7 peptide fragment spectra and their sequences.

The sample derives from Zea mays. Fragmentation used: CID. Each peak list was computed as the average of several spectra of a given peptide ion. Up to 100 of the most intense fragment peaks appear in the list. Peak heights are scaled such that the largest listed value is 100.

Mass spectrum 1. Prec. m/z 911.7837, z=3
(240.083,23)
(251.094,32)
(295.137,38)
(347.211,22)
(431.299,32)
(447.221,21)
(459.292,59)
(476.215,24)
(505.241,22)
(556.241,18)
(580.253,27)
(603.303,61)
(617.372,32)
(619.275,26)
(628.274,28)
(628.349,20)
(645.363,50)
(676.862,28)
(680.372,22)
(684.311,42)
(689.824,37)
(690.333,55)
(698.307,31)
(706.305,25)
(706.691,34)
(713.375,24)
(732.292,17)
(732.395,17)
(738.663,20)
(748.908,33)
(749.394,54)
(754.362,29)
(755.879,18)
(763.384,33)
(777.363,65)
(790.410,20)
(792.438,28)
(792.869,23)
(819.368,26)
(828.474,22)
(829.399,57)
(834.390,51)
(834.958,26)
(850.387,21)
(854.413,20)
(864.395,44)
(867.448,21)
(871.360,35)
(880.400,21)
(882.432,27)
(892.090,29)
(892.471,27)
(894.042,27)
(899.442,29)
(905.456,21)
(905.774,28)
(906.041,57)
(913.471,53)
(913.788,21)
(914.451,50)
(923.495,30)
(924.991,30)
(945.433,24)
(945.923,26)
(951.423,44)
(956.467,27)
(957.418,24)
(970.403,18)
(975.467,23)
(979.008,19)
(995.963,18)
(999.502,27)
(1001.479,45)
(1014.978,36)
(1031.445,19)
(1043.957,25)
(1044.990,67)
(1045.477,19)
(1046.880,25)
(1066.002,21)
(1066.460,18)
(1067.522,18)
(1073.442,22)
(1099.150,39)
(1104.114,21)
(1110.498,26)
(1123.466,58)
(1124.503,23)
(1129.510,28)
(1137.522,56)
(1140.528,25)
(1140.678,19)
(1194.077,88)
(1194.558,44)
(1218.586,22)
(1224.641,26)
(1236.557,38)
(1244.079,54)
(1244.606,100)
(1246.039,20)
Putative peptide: FVVLWSIQ(+0.98)DHISALGDSSSSPGASGSK
Probability correct: 99%
Modifications: deamidation on Q8; Theoretical neutral mass: 2732.3293 Da; Order taken from the database: F1-V2, I7-Q8, D9-H10, I11-A13, P21-K27
Fragment ions: 431.30 a4; 459.29 b4; 476.22 y11^2; 603.30 y7; 617.37 a5; 645.36 b5; 690.33 y8; 732.40 b6; 749.39 b13^2; 754.36 y17^2; 777.36 y9; 864.40 y10; 871.36 y19-18^2; 880.40 y19^2; 905.77 parent-18^3; 951.42 y11; 979.01 b18^2; 1001.48 y21^2; 1044.99 y22^2; 1045.48 y22^2+i; 1066.00 b20^2; 1066.46 y12; 1123.47 y13; 1129.51 y23-17^2; 1194.56 y24^2; 1218.59 y14-18; 1236.56 y14; 1244.08 y25^2

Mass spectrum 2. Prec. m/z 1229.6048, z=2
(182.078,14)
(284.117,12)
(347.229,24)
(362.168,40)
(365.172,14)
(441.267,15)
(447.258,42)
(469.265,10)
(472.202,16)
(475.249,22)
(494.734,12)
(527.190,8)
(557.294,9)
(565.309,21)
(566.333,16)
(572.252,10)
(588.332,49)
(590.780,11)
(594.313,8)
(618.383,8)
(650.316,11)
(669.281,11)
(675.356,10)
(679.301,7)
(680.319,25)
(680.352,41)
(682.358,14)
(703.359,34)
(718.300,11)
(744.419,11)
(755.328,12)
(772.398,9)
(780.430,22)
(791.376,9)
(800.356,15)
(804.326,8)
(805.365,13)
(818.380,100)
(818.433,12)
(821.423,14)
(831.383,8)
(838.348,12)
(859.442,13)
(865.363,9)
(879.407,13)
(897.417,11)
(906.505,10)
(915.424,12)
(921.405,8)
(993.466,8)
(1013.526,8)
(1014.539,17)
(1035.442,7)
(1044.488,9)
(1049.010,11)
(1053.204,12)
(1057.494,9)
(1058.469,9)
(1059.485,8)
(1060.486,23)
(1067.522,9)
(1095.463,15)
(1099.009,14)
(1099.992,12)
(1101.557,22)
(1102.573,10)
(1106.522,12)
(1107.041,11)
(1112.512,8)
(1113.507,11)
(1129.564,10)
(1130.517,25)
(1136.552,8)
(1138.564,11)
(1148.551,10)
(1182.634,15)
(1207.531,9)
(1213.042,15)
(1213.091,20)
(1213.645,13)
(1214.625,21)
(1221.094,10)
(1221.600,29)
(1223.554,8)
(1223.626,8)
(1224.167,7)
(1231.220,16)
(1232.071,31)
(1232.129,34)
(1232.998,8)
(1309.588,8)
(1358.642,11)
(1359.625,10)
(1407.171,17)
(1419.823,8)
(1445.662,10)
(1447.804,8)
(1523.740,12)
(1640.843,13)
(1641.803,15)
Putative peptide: FVDILDDPGSADLSAYVDFASIK
Probability correct: 99%
Modifications: none; Theoretical neutral mass: 2457.1951 Da; Order taken from the database: F1-V2, G9-S10, A15-V17, D18-A20, S21-K23
Fragment ions: 347.23 y3; 362.17 b3; 441.27 int. VDIL; 447.26 a4; 475.25 b4; 588.33 b5; 675.36 a6; 680.35 y6; 703.36 b6; 800.36 b7-18; 818.38 b7; 897.42 b8-18; 915.42 b8; 1013.53 y9; 1049.01 y20^2; 1059.49 b10; 1106.52 y21^2; 1107.04 y21^2+i; 1112.51 b11-18; 1130.52 b11; 1213.65 y11; 1221.09 parent-17^2; 1221.60 parent-17^2+i; 1358.64 b13; 1359.63 b13+i; 1445.66 b14

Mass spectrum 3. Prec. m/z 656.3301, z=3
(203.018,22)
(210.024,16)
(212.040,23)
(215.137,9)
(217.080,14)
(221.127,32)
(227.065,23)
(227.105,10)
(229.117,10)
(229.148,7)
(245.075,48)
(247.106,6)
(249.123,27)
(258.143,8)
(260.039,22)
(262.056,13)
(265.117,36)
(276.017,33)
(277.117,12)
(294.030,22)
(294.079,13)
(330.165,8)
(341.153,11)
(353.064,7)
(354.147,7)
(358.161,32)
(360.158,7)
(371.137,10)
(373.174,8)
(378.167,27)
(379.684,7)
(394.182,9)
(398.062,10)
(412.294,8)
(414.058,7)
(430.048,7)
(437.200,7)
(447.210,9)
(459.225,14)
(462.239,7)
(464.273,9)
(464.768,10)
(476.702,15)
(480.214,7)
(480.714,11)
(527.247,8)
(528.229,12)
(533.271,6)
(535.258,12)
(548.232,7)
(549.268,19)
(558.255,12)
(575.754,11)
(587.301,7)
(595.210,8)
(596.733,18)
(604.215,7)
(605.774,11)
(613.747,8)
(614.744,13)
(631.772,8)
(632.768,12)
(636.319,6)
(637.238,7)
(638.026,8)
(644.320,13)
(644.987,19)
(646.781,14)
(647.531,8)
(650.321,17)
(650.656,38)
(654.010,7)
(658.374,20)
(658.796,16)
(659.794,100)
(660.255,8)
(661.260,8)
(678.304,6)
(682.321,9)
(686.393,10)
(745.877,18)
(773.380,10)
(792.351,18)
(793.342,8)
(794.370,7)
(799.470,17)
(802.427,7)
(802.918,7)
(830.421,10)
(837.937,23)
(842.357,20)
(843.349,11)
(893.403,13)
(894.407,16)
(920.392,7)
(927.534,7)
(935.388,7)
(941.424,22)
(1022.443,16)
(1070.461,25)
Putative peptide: EYALKVIQETNESWEK
Probability correct: 99%
Modifications: none; Theoretical neutral mass: 1965.9684 Da; Order taken from the database: E1-Y2, K5-I7, W14-K16
Fragment ions: 258.14 y2-18; 265.12 a2; 412.29 int. ALKV; 447.21 y7^2; 459.23 b4-18; 462.24 y3; 464.27 b8-18^2; 464.77 b8-18^2+i; 549.27 y4; 575.75 y9^2; 650.32 parent-18^3; 650.66 parent-17^3; 678.30 y5; 686.39 b6-18; 745.88 y12^2; 792.35 y6; 793.34 y6+i; 799.47 b7-18; 802.43 y13^2; 802.92 y13^2+i; 837.94 y14^2; 893.40 y7; 927.53 b8-18; 1022.44 y8

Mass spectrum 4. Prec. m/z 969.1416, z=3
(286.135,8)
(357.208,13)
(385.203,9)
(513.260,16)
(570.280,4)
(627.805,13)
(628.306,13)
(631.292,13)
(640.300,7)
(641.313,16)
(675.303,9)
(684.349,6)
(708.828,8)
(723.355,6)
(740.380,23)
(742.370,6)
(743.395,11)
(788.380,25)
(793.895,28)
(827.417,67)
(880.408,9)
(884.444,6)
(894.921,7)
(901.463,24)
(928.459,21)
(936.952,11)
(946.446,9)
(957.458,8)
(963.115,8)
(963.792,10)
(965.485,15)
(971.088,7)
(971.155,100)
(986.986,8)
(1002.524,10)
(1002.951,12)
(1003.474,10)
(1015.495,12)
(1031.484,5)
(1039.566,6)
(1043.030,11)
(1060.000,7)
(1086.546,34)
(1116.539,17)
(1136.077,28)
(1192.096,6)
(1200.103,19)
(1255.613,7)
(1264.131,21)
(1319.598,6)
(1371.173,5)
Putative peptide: GFQINDILTDSDPPIYTSTPVEEPTR
Probability correct: 90%
Modifications: none; Theoretical neutral mass: 2904.4029 Da; Order taken from the database: G1-D6, S11-D12, P13-I15, P20-V21, E22-R26
Fragment ions: 286.14 int. STP; 385.20 int. STPV; 631.29 y5; 640.30 y11^2; 675.30 b6; 788.38 b7; 793.90 y14^2; 827.42 y7; 884.44 b8-17; 894.92 y16^2; 901.46 b8; 928.46 y8; 963.12 parent-18^3; 1002.52 b9; 1002.95 y18^2; 1015.50 y9; 1116.54 y10; 1319.60 b12

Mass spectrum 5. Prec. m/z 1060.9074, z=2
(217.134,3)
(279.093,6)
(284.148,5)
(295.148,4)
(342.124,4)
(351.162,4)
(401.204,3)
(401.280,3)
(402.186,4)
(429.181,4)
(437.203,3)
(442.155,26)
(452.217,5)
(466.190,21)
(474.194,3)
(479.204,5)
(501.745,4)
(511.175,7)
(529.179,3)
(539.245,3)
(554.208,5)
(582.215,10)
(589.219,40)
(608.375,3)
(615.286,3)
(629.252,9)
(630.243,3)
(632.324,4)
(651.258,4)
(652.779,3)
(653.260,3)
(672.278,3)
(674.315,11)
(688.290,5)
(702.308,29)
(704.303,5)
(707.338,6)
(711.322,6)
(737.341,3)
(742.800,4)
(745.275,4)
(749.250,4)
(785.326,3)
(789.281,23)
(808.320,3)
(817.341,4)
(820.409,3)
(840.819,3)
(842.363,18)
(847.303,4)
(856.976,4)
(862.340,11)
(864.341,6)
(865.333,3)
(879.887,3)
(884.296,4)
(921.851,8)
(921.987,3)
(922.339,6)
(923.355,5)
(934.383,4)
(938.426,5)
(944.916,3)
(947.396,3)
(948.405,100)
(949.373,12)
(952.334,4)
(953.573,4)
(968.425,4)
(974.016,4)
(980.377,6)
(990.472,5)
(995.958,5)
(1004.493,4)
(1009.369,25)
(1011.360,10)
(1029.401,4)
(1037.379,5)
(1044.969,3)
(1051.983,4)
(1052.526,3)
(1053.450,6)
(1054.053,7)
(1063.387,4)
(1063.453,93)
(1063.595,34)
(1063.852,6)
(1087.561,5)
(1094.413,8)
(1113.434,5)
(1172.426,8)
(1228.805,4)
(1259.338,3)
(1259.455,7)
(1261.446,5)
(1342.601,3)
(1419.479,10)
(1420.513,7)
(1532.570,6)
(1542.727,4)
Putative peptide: DYYFIC(+57.02)SYGYC(+57.02)YN(+0.98)GM(+15.99)K
Probability correct: 99%
Modifications: carbamidomethylation on C6, carbamidomethylation on C11, deamidation on N13 and oxidation on M15; Theoretical neutral mass: 2119.8002 Da; Order taken from the database: D1-Y2, G14-K16
Fragment ions: 279.09 b2; 351.16 y3; 442.16 b3; 466.19 y4; 474.19 int. YYF; 589.22 b4; 629.25 y5; 630.24 y10^2; 674.32 a5; 702.31 b5; 789.28 y6; 862.34 b6; 921.85 y14^2; 922.34 y14^2+i; 949.37 b7; 952.33 y7; 1009.37 y8; 1094.41 b8-18; 1172.43 y9; 1259.46 y10; 1419.48 y11; 1532.57 y12

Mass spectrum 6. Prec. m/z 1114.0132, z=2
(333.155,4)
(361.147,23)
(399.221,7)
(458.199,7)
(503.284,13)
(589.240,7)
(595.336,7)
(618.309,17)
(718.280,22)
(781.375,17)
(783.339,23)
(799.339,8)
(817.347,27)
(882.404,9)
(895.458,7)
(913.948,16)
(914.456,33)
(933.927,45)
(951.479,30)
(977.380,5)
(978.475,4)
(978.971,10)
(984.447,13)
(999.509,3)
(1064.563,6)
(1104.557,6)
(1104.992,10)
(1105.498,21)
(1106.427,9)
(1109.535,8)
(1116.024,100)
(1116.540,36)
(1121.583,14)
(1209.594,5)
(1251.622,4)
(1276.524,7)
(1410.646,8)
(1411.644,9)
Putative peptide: GAMTPMEVC(+57.02)EGLGLYDLTNR
Probability correct: 99%
Modifications: carbamidomethylation on C9; Theoretical neutral mass: 2226.0119 Da; Order taken from the database: G1-M3, G13-L14, L17-R20
Fragment ions: 333.16 a4; 361.15 b4; 458.20 b5; 503.28 y4; 589.24 b6; 618.31 y5; 718.28 b7; 781.38 y6; 799.34 b8-18; 817.35 b8; 933.93 y16^2; 951.48 y8; 977.38 b9; 984.45 y17^2; 1064.56 y9; 1104.56 y10-17; 1104.99 parent-18^2; 1105.50 parent-17^2; 1106.43 b10; 1121.58 y10; 1276.52 b12; 1410.65 y12; 1411.64 y12+i

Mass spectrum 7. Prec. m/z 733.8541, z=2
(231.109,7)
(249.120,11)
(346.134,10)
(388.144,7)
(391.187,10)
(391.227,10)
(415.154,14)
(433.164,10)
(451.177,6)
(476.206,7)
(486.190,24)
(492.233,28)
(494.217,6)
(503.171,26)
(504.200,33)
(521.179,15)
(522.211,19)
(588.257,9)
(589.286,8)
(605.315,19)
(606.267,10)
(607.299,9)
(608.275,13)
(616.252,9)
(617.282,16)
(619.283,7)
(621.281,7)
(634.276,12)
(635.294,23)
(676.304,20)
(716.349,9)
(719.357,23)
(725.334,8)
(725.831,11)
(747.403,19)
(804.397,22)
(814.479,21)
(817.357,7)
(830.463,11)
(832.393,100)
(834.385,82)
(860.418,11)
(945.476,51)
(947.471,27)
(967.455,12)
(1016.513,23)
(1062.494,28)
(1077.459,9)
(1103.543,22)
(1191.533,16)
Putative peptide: ESFSAIVGGDEVEK
Probability correct: 99%
Modifications: none; Theoretical neutral mass: 1465.6937 Da; Order taken from the database: E1-F3, V7-G8, D10-V12, E13-K14
Fragment ions: 346.13 b3-18; 433.16 b4-18; 451.18 b4; 494.22 a5; 504.20 b5-18; 522.21 b5; 607.30 a6; 617.28 b6-18; 619.28 y5; 635.29 b6; 676.30 y6; 716.35 b7-18; 725.33 parent-17^2; 725.83 parent-17^2+i; 832.39 y8; 945.48 y9; 1016.51 y10; 1103.54 y11; 1191.53 b12